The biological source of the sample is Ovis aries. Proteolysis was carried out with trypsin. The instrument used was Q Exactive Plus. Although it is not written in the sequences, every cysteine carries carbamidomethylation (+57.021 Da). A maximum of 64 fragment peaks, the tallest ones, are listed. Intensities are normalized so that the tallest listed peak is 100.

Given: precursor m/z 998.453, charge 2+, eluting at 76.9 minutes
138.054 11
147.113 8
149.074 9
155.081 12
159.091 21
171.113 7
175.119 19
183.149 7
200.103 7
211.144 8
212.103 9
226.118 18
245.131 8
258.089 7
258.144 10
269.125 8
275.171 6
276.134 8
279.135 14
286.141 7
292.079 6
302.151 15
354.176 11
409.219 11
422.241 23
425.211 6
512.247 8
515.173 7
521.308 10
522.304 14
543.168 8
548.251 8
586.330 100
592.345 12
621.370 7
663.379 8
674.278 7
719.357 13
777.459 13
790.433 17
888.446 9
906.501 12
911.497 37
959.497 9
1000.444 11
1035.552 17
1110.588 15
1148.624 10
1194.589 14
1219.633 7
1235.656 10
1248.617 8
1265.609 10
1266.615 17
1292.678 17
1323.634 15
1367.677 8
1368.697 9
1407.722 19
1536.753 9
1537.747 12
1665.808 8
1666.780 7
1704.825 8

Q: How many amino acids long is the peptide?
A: A total of 17 residues.

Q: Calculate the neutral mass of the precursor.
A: First m/z − 1.00728, then × 2: 1994.891 Da.

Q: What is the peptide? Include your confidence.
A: MCGPNLECEELAAVFQK
Confidence: high, 99%

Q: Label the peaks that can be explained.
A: {"y3": 422.24, "y11": 1323.63, "y10": 1194.59, "y5": 592.35, "y2-NH3": 258.14, "y4": 521.31, "y1": 147.11, "b5-NH3": 543.17, "y6": 663.38, "y15": 1704.83, "b2": 292.08, "y2": 275.17}

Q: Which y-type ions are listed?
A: y1, y2, y3, y4, y5, y6, y10, y11 and y15.

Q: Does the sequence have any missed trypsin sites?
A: The peptide contains none.